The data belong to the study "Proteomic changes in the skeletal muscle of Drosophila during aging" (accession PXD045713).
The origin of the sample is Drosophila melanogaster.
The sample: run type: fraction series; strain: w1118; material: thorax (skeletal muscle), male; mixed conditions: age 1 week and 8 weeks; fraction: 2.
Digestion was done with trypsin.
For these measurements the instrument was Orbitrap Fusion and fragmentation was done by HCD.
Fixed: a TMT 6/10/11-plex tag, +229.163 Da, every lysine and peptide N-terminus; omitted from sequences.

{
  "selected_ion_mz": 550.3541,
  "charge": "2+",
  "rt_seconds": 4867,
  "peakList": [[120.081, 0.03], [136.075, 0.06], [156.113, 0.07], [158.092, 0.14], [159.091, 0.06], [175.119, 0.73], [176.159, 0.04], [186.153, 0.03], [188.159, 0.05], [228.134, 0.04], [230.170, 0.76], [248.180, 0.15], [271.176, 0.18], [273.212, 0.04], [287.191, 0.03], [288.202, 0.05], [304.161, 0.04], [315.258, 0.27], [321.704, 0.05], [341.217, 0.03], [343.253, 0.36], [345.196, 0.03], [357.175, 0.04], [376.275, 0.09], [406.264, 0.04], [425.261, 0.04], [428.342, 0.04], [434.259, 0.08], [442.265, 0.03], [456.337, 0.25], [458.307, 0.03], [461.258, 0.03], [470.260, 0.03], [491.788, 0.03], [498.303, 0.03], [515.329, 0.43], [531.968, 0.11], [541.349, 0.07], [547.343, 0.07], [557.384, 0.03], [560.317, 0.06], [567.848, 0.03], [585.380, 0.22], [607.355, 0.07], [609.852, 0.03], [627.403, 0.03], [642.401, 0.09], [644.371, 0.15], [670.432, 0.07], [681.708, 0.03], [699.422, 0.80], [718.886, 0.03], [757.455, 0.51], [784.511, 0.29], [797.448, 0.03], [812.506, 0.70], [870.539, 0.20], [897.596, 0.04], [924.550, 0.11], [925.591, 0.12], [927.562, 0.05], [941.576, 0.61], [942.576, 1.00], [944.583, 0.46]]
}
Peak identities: 175.119: y(1), 288.202: y(2), 515.329: y(4), 644.371: y(5), 757.455: y(6), 343.253: b(1), 456.337: b(2), 585.380: b(3), 699.422: b(4), 812.506: b(5), 925.591: b(6), 158.092: y(1)-NH3, 271.176: y(2)-NH3, 498.303: y(4)-NH3, 315.258: a(1), 428.342: a(2), 557.384: a(3), 784.511: a(5), 897.596: a(6), 541.349: precursor-H2O++, 228.134: internal NL, 341.217: internal NLL, 357.175: internal LEN, 470.260: internal LENL, 230.170: cleaved tag
Peptide: ILENLLR
Estimated confidence: 98%
Lower-ranked matches: none
PTMs: only the fixed ones
Matched intensity: 61%
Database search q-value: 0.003
Precursor neutral mass: 1098.694 Da
Order taken from the database: none